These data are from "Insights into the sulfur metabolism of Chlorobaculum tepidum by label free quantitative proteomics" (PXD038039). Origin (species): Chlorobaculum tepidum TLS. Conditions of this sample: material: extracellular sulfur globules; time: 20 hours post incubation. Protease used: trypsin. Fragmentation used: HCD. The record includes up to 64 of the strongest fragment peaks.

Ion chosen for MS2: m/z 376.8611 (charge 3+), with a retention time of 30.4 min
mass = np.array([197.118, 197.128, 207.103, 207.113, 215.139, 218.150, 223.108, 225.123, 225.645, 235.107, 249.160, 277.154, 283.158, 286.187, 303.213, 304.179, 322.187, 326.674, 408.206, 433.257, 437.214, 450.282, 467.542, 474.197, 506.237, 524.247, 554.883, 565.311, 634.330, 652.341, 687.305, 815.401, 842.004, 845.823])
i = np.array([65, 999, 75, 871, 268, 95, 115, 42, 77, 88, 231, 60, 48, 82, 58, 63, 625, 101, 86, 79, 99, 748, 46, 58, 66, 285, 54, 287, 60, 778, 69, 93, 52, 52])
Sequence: EIAYSDFRK, probability 0.99
Modifications: none
Calculated mass: 1127.5611 Da
Error: +0.3 ppm
Intensity explained: 57%
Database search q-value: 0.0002
Neutral mass: 1127.561 Da
Order taken from the database: E1-A3, R8-K9
Assignments:
207.113  int. AY-CO
215.139  a_2
225.123  b_2-H2O
225.645  y_3 2+
235.107  int. AY
283.158  y_4 2+
286.187  y_2-NH3
303.213  y_2
304.179  int. FR
326.674  y_5 2+
408.206  y_6 2+
433.257  y_3-NH3
450.282  y_3
506.237  int. SDFR
565.311  y_4
634.330  y_5-H2O
652.341  y_5
815.401  y_6